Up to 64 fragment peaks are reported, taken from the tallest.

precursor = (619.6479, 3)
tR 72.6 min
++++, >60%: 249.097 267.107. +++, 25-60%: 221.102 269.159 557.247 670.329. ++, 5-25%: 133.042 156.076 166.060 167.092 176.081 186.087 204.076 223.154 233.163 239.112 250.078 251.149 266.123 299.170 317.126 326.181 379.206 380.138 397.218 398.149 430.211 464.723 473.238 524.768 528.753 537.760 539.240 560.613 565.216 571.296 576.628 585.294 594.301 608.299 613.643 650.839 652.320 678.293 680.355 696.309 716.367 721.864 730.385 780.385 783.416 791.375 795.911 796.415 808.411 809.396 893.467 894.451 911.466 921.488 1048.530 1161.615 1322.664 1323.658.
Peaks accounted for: 249.097 b2-H2O; 267.107 b2; 269.159 y2; 670.329 y6; 557.247 y5; 783.416 y7; 398.149 b3; 796.415 y14²⁺ M+1; 795.911 y14²⁺; 528.753 b9-H2O²⁺; 730.385 y13²⁺; 524.768 y9²⁺; 565.216 b5-H2O; 1048.530 y9; 678.293 b6-H2O; 326.181 y3; 317.126 internal MGQ; 894.451 y8-NH3; 809.396 b7; 911.466 y8; 696.309 b6; 613.643 precursor-H2O³⁺; 380.138 b3-H2O; 397.218 y4; 537.760 b9²⁺; 266.123 internal HQ; 299.170 internal GQL; 251.149 y2-H2O; 186.087 internal GQ; 239.112 a2; 585.294 b10-H2O²⁺; 791.375 b7-H2O; 576.628 y15³⁺; 650.839 b11²⁺; 464.723 b8-H2O²⁺; 379.206 y4-H2O; 594.301 b10²⁺; 133.042 C(cam) immonium; 430.211 internal MGQL; 1161.615 y10
Top candidate: EHMGQLLHQLLC(cam)AGHL
P(correct): 0.99
Chemical formula: C80H129N25O22S2 | Mass error: +1.8 ppm | Matched intensity: 75% | Bonds covered: 12 of 15 | Source protein: Eukaryotic translation initiation factor 4 gamma 1 (EIF4G1, Q04637) | Species: Homo sapiens

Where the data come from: Taxon: Homo sapiens. Recorded for this sample: strain: HCA2-hTert; material: primary fibroblasts; genotype: ATG7 knockout; treatment: heavy SILAC labeling (13C6 Arg, 13C6 Lys); time: 6 days of labeling; medium: SILAC MEM with 15% dialyzed FBS; setting: confluent quiescent culture. Fragmentation by HCD.